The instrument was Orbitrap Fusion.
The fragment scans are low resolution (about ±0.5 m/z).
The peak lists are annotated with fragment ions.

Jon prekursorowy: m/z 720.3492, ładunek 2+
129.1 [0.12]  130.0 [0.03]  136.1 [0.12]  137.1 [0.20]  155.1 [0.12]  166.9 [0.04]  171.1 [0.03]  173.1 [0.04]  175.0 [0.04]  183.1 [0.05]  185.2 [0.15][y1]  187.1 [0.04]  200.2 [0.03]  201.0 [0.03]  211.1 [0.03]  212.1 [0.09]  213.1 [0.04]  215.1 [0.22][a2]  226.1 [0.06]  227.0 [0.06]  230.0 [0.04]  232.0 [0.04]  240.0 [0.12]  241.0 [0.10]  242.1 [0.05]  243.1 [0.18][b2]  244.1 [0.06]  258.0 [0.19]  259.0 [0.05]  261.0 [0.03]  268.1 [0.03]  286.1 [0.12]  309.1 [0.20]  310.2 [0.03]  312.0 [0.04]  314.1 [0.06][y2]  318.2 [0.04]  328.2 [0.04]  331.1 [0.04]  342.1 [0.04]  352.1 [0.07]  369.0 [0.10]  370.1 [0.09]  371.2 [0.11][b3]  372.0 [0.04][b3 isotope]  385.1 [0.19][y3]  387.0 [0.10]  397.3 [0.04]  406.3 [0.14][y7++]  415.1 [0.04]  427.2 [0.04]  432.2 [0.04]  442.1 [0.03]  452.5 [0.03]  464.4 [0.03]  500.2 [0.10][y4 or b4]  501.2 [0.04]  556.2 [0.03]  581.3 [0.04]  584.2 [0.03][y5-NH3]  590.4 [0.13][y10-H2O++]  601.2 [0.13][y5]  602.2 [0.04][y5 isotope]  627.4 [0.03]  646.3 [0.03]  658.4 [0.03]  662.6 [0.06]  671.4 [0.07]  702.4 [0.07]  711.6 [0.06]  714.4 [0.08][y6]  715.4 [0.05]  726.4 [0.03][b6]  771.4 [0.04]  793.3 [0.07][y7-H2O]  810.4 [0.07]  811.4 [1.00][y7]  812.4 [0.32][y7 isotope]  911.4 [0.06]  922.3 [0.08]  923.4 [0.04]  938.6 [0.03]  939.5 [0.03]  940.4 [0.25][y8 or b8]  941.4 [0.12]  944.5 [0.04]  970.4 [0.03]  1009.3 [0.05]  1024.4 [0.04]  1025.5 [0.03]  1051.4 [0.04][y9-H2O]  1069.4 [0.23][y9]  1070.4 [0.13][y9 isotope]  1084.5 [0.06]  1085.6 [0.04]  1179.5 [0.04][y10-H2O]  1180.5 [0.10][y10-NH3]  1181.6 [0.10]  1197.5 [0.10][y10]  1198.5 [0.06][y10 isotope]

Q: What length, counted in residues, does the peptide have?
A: Number of residues: 12.

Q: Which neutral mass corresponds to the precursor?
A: First m/z − 1.00728, then × 2: 1438.684 Da.

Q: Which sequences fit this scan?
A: LEQEEPLTDAER(+10.01)
Assignment confidence: 99%

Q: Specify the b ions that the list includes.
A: b2, b3 and b6.

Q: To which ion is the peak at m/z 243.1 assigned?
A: The peak at m/z 243.1 is the ion b2, which here means the first 2 residues (LE), charge 1+.

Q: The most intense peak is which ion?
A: The signal at m/z 811.4 corresponds to y7, namely the last 7 residues (PLTDAER), charge 1+.